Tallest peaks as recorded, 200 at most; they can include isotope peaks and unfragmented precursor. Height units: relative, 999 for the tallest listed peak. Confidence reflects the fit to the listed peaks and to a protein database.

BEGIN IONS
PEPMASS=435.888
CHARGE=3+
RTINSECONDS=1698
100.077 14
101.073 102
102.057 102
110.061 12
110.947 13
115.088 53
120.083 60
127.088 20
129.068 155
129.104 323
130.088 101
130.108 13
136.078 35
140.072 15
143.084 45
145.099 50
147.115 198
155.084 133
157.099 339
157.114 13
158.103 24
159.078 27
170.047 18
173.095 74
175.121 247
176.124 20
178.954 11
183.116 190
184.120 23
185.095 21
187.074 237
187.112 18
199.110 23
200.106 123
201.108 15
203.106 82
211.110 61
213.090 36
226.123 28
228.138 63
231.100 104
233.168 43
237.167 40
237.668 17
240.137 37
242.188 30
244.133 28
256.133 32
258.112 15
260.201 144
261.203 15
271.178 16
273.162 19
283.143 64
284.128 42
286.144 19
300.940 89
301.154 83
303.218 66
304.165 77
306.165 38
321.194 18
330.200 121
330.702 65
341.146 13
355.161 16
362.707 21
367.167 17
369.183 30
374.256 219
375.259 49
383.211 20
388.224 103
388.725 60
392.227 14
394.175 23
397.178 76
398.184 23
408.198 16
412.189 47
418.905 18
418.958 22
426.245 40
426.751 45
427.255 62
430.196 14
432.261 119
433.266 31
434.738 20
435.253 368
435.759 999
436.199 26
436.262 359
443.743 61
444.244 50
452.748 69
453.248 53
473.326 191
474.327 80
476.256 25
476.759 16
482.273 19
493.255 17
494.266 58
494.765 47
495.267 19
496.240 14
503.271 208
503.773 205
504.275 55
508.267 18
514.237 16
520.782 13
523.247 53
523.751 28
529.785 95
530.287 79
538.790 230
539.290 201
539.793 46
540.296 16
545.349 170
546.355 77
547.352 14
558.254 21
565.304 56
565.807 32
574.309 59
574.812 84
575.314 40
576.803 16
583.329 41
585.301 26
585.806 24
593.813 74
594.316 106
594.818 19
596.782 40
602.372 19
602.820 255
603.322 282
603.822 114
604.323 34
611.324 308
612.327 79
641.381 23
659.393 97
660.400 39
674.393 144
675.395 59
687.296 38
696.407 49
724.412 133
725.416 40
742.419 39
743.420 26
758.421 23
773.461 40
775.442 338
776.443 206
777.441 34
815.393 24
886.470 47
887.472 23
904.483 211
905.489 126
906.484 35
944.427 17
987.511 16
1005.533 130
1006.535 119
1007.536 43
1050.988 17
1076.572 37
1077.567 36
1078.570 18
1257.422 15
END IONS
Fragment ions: [(175.121, "y1+ +R"), (558.254, "y4+ +HMD"), (687.296, "y5+ +E"), (815.393, "y6+ +K"), (408.198, "y6++"), (523.247, "y8++ +TE"), (596.782, "y9++ +F"), (514.237, "y8-H2O++"), (233.168, "a2+"), (102.057, "imm. E"), (120.083, "imm. F"), (176.124, "y1+ isotope"), (523.751, "y8++ isotope")]
Best candidate: LFTEKEHMDR, very likely, 90%
Mods: none
Formula: C56H88N16O18S
Calculated monoisotopic mass: 1304.6183 Da
Explained intensity: 5%
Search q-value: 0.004
Protein match: D-alanine aminotransferase (dat, A0A1D2L7U6)
Organism: Brochothrix thermosphacta
Order not fixed by the main ion series: T3-E4, H7-D9
Further peaks fit a co-eluting peptide: VGAATETELKER (3+, m/z 435.24): b2+ 157.099, b3+ 228.138, y2+ 304.165, y3+ 432.261, y4+ 545.349, y5+ 674.393, y6+ 775.442, y7+ 904.483, y8+ 1005.533, y9+ 1076.572

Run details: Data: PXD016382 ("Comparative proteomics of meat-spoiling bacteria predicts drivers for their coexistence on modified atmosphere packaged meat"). Recorded for this sample: material: bacterial cells; medium: meat simulation medium; time: exponential growth phase. Peptides were produced with trypsin as the protease. Measured on Q Exactive HF-X (HCD).